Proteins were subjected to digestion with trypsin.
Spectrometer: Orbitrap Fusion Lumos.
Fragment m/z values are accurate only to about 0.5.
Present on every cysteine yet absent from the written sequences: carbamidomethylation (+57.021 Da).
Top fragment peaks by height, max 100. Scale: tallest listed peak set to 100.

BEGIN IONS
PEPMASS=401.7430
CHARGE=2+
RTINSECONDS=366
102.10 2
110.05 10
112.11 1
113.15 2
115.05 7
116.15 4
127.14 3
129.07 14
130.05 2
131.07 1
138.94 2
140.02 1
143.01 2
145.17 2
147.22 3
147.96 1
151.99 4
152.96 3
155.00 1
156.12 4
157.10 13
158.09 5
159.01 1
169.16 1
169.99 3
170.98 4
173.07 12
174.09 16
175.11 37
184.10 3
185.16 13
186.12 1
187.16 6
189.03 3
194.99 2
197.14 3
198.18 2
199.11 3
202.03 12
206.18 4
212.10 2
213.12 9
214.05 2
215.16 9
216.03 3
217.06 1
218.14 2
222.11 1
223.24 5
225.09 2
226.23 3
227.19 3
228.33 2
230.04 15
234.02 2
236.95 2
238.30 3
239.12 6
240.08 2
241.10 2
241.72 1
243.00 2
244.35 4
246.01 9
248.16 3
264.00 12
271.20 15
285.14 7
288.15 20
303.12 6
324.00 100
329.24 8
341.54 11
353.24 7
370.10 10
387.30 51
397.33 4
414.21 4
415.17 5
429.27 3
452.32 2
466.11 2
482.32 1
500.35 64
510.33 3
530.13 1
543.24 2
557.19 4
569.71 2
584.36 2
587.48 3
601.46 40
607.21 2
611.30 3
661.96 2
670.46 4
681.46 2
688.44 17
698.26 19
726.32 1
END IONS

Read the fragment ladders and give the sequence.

The precursor has m/z 401.7430 and charge 2+, which gives a neutral mass of 801.471 Da.

y ladder, read from the C-terminal end, beginning with water plus a proton (19.018):
y1 175.11: +156.09 = R
y2 288.15: +113.04 = L/I
y3 387.30: +99.15 = V
y4 500.35: +113.05 = L/I
y5 601.46: +101.11 = T
y6 688.44: +86.98 = S
The gap from the last y ion to the whole peptide (MH+) is 114.04, which corresponds to N

b series, reading in from the N-terminus, initial value a proton (1.007):
b2 202.03: +201.02 = maybe N + S; order not shown
b3 303.12: +101.09 = T

The peptide matched here is NSTIVLR; its mass is calculated as 801.471 Da. Telling L from I takes more than these masses.

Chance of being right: 0.99
Fragment ions:
175.11 → y1
288.15 → y2
387.30 → y3
500.35 → y4
601.46 → y5
688.44 → y6
202.03 → b2
303.12 → b3
157.10 → y1-H2O
271.20 → y2-NH3
670.46 → y6-H2O
184.10 → b2-H2O
285.14 → b3-H2O
611.30 → b6-NH3
174.09 → a2